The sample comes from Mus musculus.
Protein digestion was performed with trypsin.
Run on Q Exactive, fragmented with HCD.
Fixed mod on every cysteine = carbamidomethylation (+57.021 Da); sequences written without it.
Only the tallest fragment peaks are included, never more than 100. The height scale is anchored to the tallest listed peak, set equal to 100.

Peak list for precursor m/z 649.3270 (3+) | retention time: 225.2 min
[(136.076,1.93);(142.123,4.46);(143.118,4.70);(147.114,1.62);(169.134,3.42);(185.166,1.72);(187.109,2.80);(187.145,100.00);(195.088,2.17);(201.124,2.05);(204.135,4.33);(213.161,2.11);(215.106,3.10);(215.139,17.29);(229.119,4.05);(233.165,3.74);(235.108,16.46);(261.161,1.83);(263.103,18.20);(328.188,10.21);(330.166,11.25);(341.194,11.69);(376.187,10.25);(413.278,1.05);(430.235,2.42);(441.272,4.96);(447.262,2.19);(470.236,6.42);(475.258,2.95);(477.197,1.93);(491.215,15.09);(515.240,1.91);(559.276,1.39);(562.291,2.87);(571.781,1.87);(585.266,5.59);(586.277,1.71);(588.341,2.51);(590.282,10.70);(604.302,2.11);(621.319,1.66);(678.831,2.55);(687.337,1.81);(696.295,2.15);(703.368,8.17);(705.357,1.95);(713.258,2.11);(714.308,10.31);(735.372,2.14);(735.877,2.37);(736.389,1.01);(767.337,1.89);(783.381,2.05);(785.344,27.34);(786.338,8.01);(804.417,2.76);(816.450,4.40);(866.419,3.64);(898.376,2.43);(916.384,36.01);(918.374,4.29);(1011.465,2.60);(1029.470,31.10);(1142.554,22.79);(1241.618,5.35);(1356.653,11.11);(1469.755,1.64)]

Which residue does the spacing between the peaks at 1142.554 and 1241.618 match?
The gap amounts to 99.064; the matching residue is valine (V) at residue mass 99.068.

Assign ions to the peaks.
y1: 147.114
VL-CO internal: 185.166
y2-NH3: 187.109
a2: 187.145
HG internal: 195.088
LD-CO internal: 201.124
y2: 204.135
VL internal: 213.161
b2: 215.139
LD internal: 229.119
FI-CO internal: 233.165
DF-CO internal: 235.108
FI internal: 261.161
DF internal: 263.103
IDV internal: 328.188
b3: 330.166
y3: 341.194
LDF internal: 376.187
IDVL internal: 441.272
y4: 470.236
FIDV internal: 475.258
DFID internal: 491.215
y9 2+: 515.240
y10 2+: 571.781
y5: 585.266
y11 2+: 621.319
y12 2+: 678.831
b6-H2O: 687.337
y6-H2O: 696.295
y6: 714.308
y13 2+: 735.372
y13 2+ 13C: 735.877
y7-H2O: 767.337
y7: 785.344
b7: 804.417
y15 2+: 866.419
y8-H2O: 898.376
y8: 916.384
y9-H2O: 1011.465
y9: 1029.470
y10: 1142.554
y11: 1241.618
y12: 1356.653

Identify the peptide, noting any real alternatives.
1) TLDFIDVLLMAEDEHGK 99%

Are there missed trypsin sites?
No.

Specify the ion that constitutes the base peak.
Assignment for m/z 187.145: a2, i.e. the first 2 residues (TL), charge 1+, minus CO.